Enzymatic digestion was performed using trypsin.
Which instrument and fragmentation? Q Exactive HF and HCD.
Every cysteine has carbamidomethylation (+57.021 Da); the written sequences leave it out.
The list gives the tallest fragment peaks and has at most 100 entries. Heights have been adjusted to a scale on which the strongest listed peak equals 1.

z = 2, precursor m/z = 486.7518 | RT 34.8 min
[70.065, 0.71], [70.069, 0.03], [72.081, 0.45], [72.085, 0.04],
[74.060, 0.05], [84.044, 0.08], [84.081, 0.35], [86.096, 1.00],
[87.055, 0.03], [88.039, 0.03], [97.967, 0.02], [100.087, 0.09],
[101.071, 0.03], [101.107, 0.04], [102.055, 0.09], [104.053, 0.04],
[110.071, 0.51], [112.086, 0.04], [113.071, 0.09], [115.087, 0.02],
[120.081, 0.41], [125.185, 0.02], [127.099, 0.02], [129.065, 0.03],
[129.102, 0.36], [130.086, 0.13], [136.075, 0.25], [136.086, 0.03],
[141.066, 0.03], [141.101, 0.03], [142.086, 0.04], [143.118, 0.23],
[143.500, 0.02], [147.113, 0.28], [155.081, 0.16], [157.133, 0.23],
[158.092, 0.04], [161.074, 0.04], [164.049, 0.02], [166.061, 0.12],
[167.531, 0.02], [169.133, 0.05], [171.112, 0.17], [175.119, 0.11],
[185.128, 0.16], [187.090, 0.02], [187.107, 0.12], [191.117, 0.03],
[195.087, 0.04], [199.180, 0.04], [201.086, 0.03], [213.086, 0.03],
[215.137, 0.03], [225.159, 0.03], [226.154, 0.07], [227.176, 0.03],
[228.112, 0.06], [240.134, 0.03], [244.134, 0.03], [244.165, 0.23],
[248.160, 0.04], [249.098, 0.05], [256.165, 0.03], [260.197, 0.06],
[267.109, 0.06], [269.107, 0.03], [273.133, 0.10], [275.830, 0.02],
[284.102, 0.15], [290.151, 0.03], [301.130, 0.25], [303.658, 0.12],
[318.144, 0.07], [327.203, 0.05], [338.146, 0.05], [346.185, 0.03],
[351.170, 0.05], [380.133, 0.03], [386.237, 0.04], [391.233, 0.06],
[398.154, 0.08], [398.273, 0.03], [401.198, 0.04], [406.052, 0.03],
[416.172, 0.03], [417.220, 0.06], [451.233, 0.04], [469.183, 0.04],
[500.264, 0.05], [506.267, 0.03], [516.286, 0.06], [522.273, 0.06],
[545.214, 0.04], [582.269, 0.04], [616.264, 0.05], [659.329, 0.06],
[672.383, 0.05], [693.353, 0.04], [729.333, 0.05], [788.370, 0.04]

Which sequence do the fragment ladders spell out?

The precursor's neutral mass is 971.489 Da, given m/z 486.7518 and charge 2+.

y ions: C-terminus first, starting mass water plus a proton (19.018):
y1 147.113: +128.095 = K
y2 244.165: +97.052 = P
y3 391.233: +147.068 = F
y4 522.273: +131.040 = M
y5 659.329: +137.056 = H
y6 788.370: +129.041 = E
From the last y ion to the whole peptide (MH+): 184.13 = a gap that fits A + L/I (order open)

b ions: N-terminus first, starting mass one proton (1.007):
b2 185.128: +184.121 = a gap that fits A + L/I (order open)
b4 451.233: +266.105 = a gap that fits E + H (order open)
b5 582.269: +131.036 = M
b6 729.333: +147.064 = F
Subtracting water and the last b ion from MH+: 225.15 = a gap that fits K + P (order open)

Sequence with mass gaps: <gap 184.121>EHMFPK.

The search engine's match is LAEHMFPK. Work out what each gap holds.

184.121 = LA (calculated 184.121)
The whole peptide comes to 971.490 Da, against 971.489 measured.

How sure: almost certain
Fragment matches: 147.113 [y1], 244.165 [y2], 391.233 [y3], 522.273 [y4], 659.329 [y5], 788.370 [y6], 185.128 [b2], 451.233 [b4], 582.269 [b5], 729.333 [b6], 129.102 [y1-H2O], 130.086 [y1-NH3], 226.154 [y2-H2O], 157.133 [a2], 201.086 [internal AE], 249.098 [internal EH-H2O], 267.109 [internal EH], 269.107 [internal HM], 338.146 [internal AEH], 416.172 [internal HMF], 469.183 [internal AEHM], 545.214 [internal EHMF], 70.065 [P immonium], 84.044 [E-H2O immonium], 84.081 [K-NH3 immonium], 86.096 [L/I immonium], 101.107 [K immonium], 102.055 [E immonium], 104.053 [M immonium], 110.071 [H immonium], 120.081 [F immonium]